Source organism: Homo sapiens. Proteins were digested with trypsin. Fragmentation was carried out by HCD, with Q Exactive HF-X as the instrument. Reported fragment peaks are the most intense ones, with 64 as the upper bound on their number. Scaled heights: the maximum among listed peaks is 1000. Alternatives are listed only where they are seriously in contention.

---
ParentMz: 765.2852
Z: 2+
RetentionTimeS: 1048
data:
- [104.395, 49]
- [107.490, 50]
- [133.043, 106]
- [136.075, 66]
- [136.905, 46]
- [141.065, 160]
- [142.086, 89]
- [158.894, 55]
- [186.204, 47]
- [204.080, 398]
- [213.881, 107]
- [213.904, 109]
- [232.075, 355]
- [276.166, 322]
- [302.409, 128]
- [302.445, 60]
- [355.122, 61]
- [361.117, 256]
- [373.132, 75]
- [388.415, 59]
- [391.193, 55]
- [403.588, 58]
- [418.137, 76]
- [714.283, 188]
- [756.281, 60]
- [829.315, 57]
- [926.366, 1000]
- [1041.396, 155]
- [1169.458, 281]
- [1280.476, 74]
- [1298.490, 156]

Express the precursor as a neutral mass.
Multiplying (m/z − 1.00728) by 2 gives a neutral mass of 1528.556 Da.

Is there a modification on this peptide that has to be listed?
Yes, it bears carbamidomethylation on C1 and carbamidomethylation on C9.

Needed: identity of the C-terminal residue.
Arginine, i.e. R.

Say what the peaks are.
- 276.17: y2+ +TR
- 391.19: y3+ +D
- 714.28: y5+ +C[Carbamidomethyl]Y
- 829.32: y6+ +D
- 926.37: y7+ +P
- 1041.40: y8+ +D
- 1169.46: y10+ +GA
- 1298.49: y11+ +E
- 232.08: b2+ +C[Carbamidomethyl]A
- 361.12: b3+ +E
- 418.14: b4+ +G
- 1280.48: y11-H2O+
- 133.04: a1+
- 204.08: a2+
- 756.28: parent-H2O++
- 373.13: internal EGAD
- 136.08: imm(Y)

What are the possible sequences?
C[Carbamidomethyl]AEGADPDC[Carbamidomethyl]YDTR - confident, 99%